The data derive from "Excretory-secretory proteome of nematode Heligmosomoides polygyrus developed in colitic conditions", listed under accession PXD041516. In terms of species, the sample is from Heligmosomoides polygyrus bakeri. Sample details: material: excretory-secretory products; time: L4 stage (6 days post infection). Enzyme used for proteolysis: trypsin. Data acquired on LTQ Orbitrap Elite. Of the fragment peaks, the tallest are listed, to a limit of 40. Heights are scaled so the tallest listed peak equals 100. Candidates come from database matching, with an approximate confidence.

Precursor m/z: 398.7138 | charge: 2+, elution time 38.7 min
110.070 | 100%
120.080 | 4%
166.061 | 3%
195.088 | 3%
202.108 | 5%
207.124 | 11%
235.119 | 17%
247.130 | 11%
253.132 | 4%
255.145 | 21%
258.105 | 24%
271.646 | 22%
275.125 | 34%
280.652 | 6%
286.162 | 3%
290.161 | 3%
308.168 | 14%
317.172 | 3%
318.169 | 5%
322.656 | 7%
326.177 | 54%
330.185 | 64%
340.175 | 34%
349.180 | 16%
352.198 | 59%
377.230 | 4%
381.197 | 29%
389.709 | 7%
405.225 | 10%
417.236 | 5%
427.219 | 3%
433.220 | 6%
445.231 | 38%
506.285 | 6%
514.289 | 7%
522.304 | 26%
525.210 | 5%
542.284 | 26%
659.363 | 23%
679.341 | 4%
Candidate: HHGLPHV, strong, 95%
Modified residues: none; Molecular formula: C36H53N13O8; Error: -1.2 ppm; Backbone bonds with an ion: 5 of 6; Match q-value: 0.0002; Protein's organism: Heligmosomoides polygyrus; Precursor neutral mass: 795.413 Da; Termini: one end was not made by the enzyme; Residues whose order the peaks leave open: G3-L4
Fragment matches: 110.070 immonium H, 330.185 y6++, 352.198 y3, 445.231 b4, 275.125 b2, 340.175 b6++, 522.304 y5, 542.284 b5, 659.363 y6, 271.646 b5++, 255.145 y2, 235.119 int. PH, 207.124 int. PH-CO, 247.130 a2, 405.225 int. HGLP, 389.709 precursor-H2O++, 514.289 a5, 417.236 a4, 679.341 b6, 195.088 int. HG, 427.219 b4-H2O